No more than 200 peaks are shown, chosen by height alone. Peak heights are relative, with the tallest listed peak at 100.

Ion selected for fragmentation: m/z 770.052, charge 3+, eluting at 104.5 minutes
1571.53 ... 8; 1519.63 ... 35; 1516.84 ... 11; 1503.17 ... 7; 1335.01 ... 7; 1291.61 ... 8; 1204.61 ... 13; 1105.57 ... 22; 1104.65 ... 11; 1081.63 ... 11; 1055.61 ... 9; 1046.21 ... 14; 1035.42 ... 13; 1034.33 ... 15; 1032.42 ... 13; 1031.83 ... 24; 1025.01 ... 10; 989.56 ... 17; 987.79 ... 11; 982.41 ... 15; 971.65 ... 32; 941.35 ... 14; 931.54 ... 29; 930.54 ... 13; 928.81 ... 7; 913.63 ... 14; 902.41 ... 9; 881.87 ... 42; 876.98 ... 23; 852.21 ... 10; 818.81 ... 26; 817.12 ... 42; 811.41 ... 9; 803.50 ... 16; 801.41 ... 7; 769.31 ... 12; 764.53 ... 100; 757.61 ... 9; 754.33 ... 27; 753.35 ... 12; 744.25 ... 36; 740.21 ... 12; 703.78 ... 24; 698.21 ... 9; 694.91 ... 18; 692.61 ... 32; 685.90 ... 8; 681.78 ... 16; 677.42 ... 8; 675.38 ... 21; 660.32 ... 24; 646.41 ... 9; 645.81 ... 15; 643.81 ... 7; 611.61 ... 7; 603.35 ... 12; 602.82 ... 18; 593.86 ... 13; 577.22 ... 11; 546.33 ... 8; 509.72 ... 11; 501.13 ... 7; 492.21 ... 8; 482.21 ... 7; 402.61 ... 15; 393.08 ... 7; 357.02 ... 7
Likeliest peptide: VVHRDPNISWDSVQENWVK
Reliability: firm
Also possible: none
Modified residues: none; Formula: C103H154N30O31; Theoretical neutral mass: 2307.1396 Da; Taxon: Desulfonema magnum; Measured neutral mass: 2307.134 Da
Ion assignments:
m/z 546.33: y4
m/z 675.38: y5
m/z 803.50: y6
m/z 902.41: y7
m/z 989.56: y8
m/z 1104.65: y9
m/z 645.81: y10++
m/z 1055.61: y17++
m/z 492.21: b4
m/z 931.54: b8
m/z 509.72: b9++
m/z 1204.61: b10
m/z 602.82: b10++
m/z 660.32: b11++
m/z 753.35: b13++
m/z 817.12: b14++
m/z 881.87: b15++
m/z 1032.42: b17++
m/z 1081.63: b18++
m/z 801.41: b7-NH3
m/z 913.63: b8-H2O
m/z 593.86: b10-H2O++
m/z 694.91: b12-H2O++
m/z 402.61: b10+++ or y6++

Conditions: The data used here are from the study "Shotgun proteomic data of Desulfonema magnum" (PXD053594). The sample was taken from Desulfonema magnum str. Montpellier. Sample details: material: cells; medium: malate; extract: whole-cell lysate, in-solution tryptic digest (shotgun). The proteins were cleaved with trypsin. Analysis was carried out on Bruker Daltonics amaZon series. Fragments were measured at unit resolution, so match them within 0.5 m/z.